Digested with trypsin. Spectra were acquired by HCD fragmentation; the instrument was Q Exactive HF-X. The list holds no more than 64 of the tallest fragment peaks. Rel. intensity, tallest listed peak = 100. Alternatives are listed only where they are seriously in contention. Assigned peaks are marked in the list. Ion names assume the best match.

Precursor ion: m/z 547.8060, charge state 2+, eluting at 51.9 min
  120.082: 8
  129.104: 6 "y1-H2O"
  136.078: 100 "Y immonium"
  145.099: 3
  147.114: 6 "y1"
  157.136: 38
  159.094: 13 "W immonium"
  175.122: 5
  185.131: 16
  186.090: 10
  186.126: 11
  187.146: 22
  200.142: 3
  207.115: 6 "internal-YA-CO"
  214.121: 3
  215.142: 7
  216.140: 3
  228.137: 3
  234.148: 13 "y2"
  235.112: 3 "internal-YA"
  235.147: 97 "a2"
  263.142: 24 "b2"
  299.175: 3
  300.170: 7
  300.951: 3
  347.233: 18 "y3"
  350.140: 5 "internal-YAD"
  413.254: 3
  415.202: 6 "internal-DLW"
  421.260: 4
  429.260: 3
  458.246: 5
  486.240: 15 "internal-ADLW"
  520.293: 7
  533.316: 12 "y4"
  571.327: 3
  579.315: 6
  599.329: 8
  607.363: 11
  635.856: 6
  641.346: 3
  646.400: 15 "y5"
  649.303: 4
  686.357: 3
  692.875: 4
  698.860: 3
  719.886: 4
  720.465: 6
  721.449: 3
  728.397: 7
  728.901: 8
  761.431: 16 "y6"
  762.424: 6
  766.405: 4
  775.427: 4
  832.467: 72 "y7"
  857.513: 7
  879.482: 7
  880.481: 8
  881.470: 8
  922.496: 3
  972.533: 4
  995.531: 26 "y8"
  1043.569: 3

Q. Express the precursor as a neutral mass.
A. 1093.597 Da = 2 × (m/z − 1.00728).

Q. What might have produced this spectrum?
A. VYADLWLSK
Confidence: 0.99
Alternatives: none in contention

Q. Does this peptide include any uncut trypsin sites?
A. It has none.